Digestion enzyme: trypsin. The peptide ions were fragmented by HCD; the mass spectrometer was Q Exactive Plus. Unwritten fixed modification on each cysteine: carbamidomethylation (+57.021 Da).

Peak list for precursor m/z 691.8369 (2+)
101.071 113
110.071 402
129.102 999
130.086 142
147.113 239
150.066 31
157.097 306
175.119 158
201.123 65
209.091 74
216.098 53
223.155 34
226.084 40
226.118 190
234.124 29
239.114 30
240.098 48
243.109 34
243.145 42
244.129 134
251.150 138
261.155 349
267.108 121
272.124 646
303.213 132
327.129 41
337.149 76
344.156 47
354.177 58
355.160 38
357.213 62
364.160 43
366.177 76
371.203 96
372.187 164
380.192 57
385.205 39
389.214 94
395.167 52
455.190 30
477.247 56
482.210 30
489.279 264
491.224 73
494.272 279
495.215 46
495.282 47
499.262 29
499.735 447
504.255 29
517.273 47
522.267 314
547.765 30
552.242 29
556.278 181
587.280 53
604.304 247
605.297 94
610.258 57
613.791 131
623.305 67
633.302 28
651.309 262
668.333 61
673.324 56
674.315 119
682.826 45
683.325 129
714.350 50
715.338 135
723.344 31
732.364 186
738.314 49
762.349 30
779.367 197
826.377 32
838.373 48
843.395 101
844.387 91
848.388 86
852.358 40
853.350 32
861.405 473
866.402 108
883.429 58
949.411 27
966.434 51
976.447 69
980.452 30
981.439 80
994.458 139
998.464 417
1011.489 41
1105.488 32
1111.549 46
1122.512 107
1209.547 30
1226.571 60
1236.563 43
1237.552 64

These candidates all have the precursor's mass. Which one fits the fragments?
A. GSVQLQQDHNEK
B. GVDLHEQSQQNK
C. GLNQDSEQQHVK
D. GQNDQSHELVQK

It's B: GVDLHEQSQQNK. Matched ions (b and y): 5 for A, 23 for B, 2 for C and 2 for D.

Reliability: high
Assigned peaks: imm Q at 101.071; imm H at 110.071; a2 at 129.102; y1-NH3 at 130.086; y1 at 147.113; b2 at 157.097; int QS at 216.098; int LH-CO at 223.155; int HE-CO at 239.114; int QN at 243.109; y2-H2O at 243.145; a3 at 244.129; int LH at 251.150; y2 at 261.155; int HE at 267.108; b3 at 272.124; int QSQ at 344.156; a4 at 357.213; int DLH at 366.177; y3-H2O at 371.203; y3-NH3 at 372.187; int LHE at 380.192; b4 at 385.205; y3 at 389.214; int HEQ at 395.167; y8-NH3++ at 491.224; a5 at 494.272; y4-H2O at 499.262; y8++ at 499.735; b5-H2O at 504.255; y4 at 517.273; b5 at 522.267; y9-NH3++ at 547.765; y9++ at 556.278; y5-NH3 at 587.280; y5 at 604.304; y10++ at 613.791; b6-H2O at 633.302; b6 at 651.309; parent-H2O++ at 682.826; parent-NH3++ at 683.325; y6-H2O at 714.350; y6-NH3 at 715.338; y6 at 732.364; b7 at 779.367; y7-H2O at 843.395; b8-H2O at 848.388; y7 at 861.405; b8 at 866.402; b9-H2O at 976.447; y8-H2O at 980.452; y8-NH3 at 981.439; b9 at 994.458; y8 at 998.464; b10-NH3 at 1105.488; y9 at 1111.549; b10 at 1122.512; y10-NH3 at 1209.547; y10 at 1226.571; b11 at 1236.563